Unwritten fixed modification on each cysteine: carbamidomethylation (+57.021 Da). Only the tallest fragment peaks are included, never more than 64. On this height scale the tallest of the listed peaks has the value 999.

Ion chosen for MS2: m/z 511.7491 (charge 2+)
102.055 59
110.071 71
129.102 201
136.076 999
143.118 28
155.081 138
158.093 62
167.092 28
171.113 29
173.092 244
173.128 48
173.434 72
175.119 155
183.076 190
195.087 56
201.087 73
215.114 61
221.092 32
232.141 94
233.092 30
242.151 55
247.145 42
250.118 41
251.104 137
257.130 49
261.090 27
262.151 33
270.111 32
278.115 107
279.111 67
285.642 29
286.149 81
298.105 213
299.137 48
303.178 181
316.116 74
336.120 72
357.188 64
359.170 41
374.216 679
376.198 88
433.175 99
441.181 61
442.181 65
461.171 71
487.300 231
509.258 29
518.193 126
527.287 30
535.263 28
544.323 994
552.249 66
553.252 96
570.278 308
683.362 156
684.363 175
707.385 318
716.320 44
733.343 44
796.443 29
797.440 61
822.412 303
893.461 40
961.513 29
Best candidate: EADYGIAAGR - very strong, 99%
Formula: C43H67N13O16
Intensity explained: 67%
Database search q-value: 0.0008
Source protein: 4-hydroxy-3-methylbut-2-en-1-yl diphosphate synthase (flavodoxin) (ispG, Q8RG40)
Protein positions: 308-317
Residues the ladder does not order: E1-A2
Fragment annotation:
- 102.06: a1+
- 136.08: imm(Y)
- 143.12: internal-GI-CO
- 158.09: y1-NH3+
- 171.11: internal-GI
- 173.09: a2+
- 175.12: y1+
- 183.08: b2-H2O+
- 201.09: b2+
- 215.11: y2-NH3+
- 221.09: internal-YG
- 232.14: y2+
- 242.15: internal-GIA
- 286.15: y3-NH3+
- 298.11: b3-H2O+
- 303.18: y3+
- 316.12: b3+
- 336.12: internal-DYG
- 357.19: y4-NH3+
- 374.22: y4+
- 461.17: b4-H2O+
- 487.30: y5+
- 518.19: b5-H2O+
- 544.32: y6+
- 707.39: y7+
- 822.41: y8+

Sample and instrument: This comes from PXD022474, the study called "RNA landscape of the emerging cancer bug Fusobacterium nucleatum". The sample is from Fusobacterium nucleatum subsp. nucleatum ATCC 23726. Sample details: strain: ATCC 23726. Enzyme used for proteolysis: trypsin. These are HCD spectra acquired on Orbitrap Fusion.